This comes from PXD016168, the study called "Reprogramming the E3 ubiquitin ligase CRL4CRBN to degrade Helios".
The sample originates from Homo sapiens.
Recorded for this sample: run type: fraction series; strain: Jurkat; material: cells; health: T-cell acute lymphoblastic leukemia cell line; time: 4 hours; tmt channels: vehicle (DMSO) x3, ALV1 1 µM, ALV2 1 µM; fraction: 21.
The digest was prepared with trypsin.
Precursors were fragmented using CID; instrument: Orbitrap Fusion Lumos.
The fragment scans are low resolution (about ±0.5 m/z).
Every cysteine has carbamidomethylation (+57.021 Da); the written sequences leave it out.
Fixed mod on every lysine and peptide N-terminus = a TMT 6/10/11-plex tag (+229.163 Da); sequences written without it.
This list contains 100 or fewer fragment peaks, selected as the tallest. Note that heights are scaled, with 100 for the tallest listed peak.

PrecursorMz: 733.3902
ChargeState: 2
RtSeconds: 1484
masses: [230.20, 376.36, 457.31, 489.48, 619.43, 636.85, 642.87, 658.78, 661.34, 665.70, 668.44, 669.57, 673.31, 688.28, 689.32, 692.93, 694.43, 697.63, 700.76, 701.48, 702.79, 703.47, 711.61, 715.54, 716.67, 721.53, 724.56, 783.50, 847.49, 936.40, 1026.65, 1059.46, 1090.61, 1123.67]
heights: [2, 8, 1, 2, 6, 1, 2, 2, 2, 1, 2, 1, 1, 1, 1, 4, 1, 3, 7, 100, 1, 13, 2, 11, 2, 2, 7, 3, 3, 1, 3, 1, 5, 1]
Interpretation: LNQM(+15.99)DQDK - 99%
Modifications: oxidation on M4
Theoretical neutral mass: 1464.7648 Da
Protein: DNA replication licensing factor MCM2 (MCM2, P49736)
Precursor neutral mass: 1464.766 Da
Order not shown by the fragments: L1-D5, Q6-D7
Explained peaks: y1 +K = 376.36; y3 +QD = 619.43; b5 = 847.49; b7 +QD = 1090.61; b4-NH3 = 715.54; parent-H2O++ = 724.56; b4-NH3 isotope = 716.67